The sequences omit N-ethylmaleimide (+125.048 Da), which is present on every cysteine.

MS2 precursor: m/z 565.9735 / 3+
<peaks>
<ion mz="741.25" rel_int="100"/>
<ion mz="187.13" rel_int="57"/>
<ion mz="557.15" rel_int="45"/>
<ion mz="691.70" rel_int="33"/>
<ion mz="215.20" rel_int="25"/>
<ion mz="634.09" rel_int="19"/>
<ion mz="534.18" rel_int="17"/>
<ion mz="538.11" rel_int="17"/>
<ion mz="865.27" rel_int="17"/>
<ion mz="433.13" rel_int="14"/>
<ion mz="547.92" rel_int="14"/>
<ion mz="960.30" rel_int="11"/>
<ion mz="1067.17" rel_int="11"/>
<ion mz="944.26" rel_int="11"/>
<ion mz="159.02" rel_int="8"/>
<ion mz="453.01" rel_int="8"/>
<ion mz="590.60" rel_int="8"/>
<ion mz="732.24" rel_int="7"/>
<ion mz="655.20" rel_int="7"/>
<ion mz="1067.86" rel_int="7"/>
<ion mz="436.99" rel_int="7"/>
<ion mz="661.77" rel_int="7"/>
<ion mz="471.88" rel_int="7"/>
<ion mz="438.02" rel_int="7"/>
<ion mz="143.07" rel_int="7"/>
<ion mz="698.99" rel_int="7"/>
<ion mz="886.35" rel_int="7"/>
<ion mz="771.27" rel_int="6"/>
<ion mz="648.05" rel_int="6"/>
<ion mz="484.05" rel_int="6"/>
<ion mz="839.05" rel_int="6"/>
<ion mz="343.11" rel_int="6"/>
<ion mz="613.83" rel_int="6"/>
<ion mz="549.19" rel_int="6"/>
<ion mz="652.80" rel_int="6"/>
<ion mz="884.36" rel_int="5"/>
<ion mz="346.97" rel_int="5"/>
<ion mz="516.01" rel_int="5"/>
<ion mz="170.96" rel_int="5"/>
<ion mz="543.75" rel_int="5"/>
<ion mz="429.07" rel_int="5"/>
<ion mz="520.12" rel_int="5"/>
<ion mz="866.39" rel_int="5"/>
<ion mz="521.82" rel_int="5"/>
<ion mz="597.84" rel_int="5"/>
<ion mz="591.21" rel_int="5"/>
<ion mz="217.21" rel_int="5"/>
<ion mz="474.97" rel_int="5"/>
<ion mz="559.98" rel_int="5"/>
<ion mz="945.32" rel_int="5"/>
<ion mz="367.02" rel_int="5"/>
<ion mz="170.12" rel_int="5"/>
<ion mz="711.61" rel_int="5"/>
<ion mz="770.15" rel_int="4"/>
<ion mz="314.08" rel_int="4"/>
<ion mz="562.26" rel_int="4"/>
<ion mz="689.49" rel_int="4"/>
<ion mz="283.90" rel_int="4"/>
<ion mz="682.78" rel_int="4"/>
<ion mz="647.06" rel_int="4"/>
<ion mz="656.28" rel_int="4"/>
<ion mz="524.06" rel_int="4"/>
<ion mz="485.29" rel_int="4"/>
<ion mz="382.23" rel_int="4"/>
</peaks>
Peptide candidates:
  TIVDSISDPIMHIVR (0.99)
Mods: none; Calculated monoisotopic mass: 1694.9025 Da; Error: -2.3 ppm; Cleavages seen: 7 of 14; Observed mass: 1694.899 Da; Residues the ladder does not order: T1-I2, S7-D8, P9-M11, H12-R15
Assigned peaks:
m/z 187.13: a2
m/z 215.20: b4 2+ or b2
m/z 314.08: b3
m/z 429.07: b4
m/z 433.13: y7 2+
m/z 516.01: b5
m/z 524.06: y4
m/z 534.18: y9 2+
m/z 634.09: y11 2+
m/z 691.70: y12 2+
m/z 741.25: y13 2+
m/z 865.27: y7
m/z 866.39: y7 iso1
m/z 1067.17: y9

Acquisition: The proteins had been digested by trypsin. The fragmentation method was HCD, and the measurements were made on Orbitrap Fusion Lumos. Low-resolution MS/MS; allow 0.5 m/z on fragment masses.